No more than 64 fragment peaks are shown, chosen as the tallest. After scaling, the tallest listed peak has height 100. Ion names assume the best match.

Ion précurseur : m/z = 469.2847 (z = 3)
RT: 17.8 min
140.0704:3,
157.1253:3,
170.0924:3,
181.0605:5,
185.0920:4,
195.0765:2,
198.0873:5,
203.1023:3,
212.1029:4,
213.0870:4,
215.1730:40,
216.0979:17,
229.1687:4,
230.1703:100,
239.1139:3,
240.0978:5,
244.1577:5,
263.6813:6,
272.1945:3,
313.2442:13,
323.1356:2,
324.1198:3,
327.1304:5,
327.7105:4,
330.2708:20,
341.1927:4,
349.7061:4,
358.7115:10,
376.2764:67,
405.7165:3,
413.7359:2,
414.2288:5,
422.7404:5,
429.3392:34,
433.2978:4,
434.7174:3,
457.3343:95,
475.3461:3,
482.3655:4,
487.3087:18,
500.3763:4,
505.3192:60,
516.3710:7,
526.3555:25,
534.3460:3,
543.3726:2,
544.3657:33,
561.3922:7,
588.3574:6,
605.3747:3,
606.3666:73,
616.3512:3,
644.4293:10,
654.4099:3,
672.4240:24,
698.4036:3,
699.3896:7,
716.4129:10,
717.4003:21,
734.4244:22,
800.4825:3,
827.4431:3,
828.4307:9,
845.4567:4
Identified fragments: 376.2764 y1 +K(+229.16) | 505.3192 y2 +E | 606.3666 y3 +T | 734.4244 y4 +Q | 457.3343 b2 +K(+229.16)V | 229.1687 b2 2+ | 544.3657 b3 +S | 672.4240 b4 +Q | 800.4825 b5 +Q | 487.3087 y2-H2O | 244.1577 y2-H2O 2+ | 588.3574 y3-H2O | 716.4129 y4-H2O | 717.4003 y4-NH3 | 358.7115 y4-H2O 2+ | 845.4567 y5-NH3 | 422.7404 y5-H2O 2+ | 526.3555 b3-H2O | 263.6813 b3-H2O 2+ | 654.4099 b4-H2O | 327.7105 b4-H2O 2+ | 330.2708 a1 | 429.3392 a2 | 516.3710 a3 | 644.4293 a4 | 198.0873 int SQ-H2O | 216.0979 int SQ | 230.1703 intact tag
Candidate: K(+229.16)VSQQTEK(+229.16) (confidence 90%)
Cleavages seen: 6 of 7 | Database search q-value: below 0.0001 | Measured neutral mass: 1404.832 Da | Order taken from the database: K1-V2

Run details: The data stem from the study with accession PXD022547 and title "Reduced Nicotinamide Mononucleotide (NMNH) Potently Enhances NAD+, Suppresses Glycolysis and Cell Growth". The sample was sourced from Homo sapiens. Proteins extracted in 8 M urea, reduced, alkylated, trypsin digested 14 h, TMT sixplex labelled, pooled, desalted, HPLC fractionated; nano-LC-MS/MS on Orbitrap Fusion Lumos in data-dependent acquisition. Digested with trypsin. The peptide ions were fragmented by HCD; the mass spectrometer was Orbitrap Fusion Lumos.